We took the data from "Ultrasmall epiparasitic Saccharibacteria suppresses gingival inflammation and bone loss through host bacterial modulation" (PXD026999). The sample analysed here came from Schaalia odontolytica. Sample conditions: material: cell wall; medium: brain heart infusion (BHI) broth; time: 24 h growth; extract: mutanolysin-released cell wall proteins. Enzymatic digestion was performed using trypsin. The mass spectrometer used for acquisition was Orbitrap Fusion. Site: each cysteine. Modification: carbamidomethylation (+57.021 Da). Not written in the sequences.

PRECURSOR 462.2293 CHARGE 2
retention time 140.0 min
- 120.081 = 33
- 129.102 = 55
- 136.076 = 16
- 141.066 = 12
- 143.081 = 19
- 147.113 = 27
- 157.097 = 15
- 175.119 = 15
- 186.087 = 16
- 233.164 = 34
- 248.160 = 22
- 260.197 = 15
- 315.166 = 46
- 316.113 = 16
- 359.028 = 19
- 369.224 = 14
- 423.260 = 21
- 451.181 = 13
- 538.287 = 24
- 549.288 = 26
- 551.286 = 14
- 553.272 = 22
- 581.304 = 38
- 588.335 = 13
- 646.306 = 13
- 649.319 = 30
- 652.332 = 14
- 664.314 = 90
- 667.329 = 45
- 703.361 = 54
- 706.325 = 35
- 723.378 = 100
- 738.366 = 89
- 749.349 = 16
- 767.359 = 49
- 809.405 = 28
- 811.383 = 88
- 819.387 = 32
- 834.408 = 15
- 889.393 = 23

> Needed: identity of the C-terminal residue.
K (lysine).

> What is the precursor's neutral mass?
Result 922.444 Da; calc: (m/z − 1.00728) × 2.

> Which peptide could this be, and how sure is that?
GVDTSVM[Oxidation]AK - near certain

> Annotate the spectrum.
129.10 a2, 147.11 y1, 157.10 b2, 551.29 y5, 588.34 y6-CH4SO, 652.33 y6, 703.36 y7-CH4SO, 749.35 y7-H2O, 767.36 y7

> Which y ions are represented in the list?
y1, y5, y6 and y7.

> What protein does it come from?
Extracellular solute-binding protein (FOC40_02760, A0A857A5Y4), residues 380 to 388; number of other genes with the same peptide: 3.